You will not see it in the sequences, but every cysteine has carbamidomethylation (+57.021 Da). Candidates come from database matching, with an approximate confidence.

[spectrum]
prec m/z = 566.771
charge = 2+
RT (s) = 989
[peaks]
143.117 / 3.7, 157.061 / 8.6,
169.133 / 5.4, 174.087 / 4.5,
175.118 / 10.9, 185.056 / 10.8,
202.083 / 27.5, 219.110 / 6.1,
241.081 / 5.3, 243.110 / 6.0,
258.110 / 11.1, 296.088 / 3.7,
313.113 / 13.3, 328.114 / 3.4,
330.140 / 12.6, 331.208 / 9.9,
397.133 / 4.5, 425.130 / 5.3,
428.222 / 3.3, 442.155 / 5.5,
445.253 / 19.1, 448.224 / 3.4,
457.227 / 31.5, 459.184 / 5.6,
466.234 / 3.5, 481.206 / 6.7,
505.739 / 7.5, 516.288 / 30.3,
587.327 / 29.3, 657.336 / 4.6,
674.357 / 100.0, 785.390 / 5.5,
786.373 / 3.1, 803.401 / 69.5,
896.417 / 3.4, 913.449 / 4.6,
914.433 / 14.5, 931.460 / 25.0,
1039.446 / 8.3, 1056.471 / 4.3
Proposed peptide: SNQESAANGVR
Estimated probability: 99%
Also possible: -
Modified residues: none | Calculated mass: 1131.5269 Da | Matched intensity: 85% | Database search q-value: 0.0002 | Protein: Glycine zipper domain-containing protein (RvY_13335-1, A0A1D1VMJ3) | Protein's organism: Ramazzottius varieornatus | Neutral mass: 1131.527 Da | Order not shown by the fragments: S1-N2, G9-V10
Fragment matches:
m/z 174.087: a2
m/z 175.118: y1
m/z 185.056: b2-NH3
m/z 202.083: b2
m/z 243.110: int NQ
m/z 258.110: int QE
m/z 313.113: b3-NH3
m/z 330.140: b3
m/z 331.208: y3
m/z 428.222: y4-NH3
m/z 442.155: b4-NH3
m/z 445.253: y4
m/z 457.227: y9-H2O++
m/z 459.184: b4
m/z 466.234: y9++
m/z 516.288: y5
m/z 587.327: y6
m/z 657.336: y7-NH3
m/z 674.357: y7
m/z 785.390: y8-H2O
m/z 786.373: y8-NH3
m/z 803.401: y8
m/z 913.449: y9-H2O
m/z 914.433: y9-NH3
m/z 931.460: y9

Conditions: The study's record names Ramazzottius varieornatus and Hypsibius exemplaris. Sample conditions: material: storage cells; treatment: starved 48 h. For digestion, trypsin was used. These are HCD spectra acquired on Orbitrap Exploris 480.